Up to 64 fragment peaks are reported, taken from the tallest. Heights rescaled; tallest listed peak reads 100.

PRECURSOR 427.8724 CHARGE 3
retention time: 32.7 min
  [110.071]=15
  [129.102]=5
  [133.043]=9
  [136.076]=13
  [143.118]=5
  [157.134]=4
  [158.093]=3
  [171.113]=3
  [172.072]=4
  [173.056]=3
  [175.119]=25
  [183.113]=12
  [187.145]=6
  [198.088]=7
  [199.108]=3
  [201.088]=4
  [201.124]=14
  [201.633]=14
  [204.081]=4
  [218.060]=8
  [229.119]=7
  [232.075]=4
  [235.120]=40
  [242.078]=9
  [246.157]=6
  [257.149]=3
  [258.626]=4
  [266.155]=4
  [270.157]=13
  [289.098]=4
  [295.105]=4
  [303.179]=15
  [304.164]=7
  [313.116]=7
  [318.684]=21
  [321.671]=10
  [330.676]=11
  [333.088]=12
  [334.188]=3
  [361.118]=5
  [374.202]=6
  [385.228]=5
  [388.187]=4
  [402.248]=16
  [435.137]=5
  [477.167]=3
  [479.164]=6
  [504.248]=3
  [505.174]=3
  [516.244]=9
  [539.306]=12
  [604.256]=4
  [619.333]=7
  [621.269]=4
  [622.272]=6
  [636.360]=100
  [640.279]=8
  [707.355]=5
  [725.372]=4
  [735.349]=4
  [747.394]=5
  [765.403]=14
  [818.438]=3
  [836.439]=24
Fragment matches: 636.360 y5+, 235.120 PH internal, 175.119 y1+, 836.439 y7+, 318.684 y5++, 402.248 y3+, 110.071 H immonium, 303.179 y2+, 765.403 y6+, 201.124 a2+, 270.157 y4++, 333.088 DGC[+57.0215] internal, 539.306 y4+, 133.043 C(cam) immonium, 218.060 GC[+57.0215] internal, 619.333 y5-NH3+, 229.119 b2+, 374.202 y6-H2O++, 361.118 C[+57.0215]AE internal, 747.394 y6-H2O+, 204.081 C[+57.0215]A-CO internal, 201.088 AE internal, 289.098 GC[+57.0215]A internal, 232.075 C[+57.0215]A internal, 334.188 PHV internal, 173.056 DG internal, 818.438 y7-H2O+, 158.093 y1-NH3+
What it could be:
* LDGC[+57.0215]AEPHVQR (0.99)
Modifications: carbamidomethylation on C4
Monoisotopic mass: 1280.5932 Da
Precursor error: +1.7 ppm
Backbone bonds with an ion: 8 of 10
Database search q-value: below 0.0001
Organism: Mycobacterium tuberculosis
Neutral mass: 1280.595 Da

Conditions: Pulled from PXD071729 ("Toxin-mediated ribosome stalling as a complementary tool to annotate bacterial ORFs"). This sample is of Mycobacterium tuberculosis H37Rv origin. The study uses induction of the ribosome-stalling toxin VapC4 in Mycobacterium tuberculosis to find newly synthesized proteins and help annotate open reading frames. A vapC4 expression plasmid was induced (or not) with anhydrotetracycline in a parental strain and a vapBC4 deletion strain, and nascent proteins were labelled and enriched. Digestion of the proteins employed trypsin. MS instrument: Orbitrap Eclipse.